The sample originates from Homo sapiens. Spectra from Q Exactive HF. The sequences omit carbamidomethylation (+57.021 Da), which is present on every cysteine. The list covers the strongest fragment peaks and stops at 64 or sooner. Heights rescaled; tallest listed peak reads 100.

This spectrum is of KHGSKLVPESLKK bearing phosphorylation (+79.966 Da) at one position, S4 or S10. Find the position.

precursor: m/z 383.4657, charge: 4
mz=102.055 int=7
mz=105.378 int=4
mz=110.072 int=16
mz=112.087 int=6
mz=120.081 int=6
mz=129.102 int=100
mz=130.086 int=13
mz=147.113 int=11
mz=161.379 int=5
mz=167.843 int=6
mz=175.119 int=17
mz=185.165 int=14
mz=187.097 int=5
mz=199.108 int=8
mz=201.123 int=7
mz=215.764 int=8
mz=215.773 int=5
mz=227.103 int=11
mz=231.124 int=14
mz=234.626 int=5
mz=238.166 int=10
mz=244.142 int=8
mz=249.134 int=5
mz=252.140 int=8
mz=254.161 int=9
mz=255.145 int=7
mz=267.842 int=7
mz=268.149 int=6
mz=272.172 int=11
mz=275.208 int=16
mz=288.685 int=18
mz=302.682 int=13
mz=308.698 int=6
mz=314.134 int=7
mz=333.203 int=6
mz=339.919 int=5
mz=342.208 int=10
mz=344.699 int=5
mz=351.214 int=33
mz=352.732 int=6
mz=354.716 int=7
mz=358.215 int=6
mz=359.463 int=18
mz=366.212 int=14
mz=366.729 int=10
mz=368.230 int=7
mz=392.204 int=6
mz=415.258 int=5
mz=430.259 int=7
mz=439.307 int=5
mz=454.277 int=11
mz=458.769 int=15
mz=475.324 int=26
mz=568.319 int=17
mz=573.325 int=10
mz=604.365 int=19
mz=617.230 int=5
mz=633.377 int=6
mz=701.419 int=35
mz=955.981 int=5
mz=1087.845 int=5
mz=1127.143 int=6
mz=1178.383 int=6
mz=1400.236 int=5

Site: S4. Peptide: KHGS[+79.9663]KLVPESLKK. Checked against y6(2+) at 351.214, y4 at 475.324 and y6 at 701.419: S4 fits, no fit for S10.

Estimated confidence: firm, 99%
Matched peaks: 147.113: y1; 275.208: y2; 475.324: y4; 238.166: y4(2+); 604.365: y5; 701.419: y6; 351.214: y6(2+); 129.102: y1-H2O; 130.086: y1-NH3; 342.208: y6-H2O(2+); 249.134: b2-NH3; 392.204: b4-H3PO4; 633.377: b6-H3PO4; 366.729: b7-H3PO4(2+); 415.258: b8-H3PO4(2+); 314.134: int. PES; 102.055: immonium E; 110.072: immonium H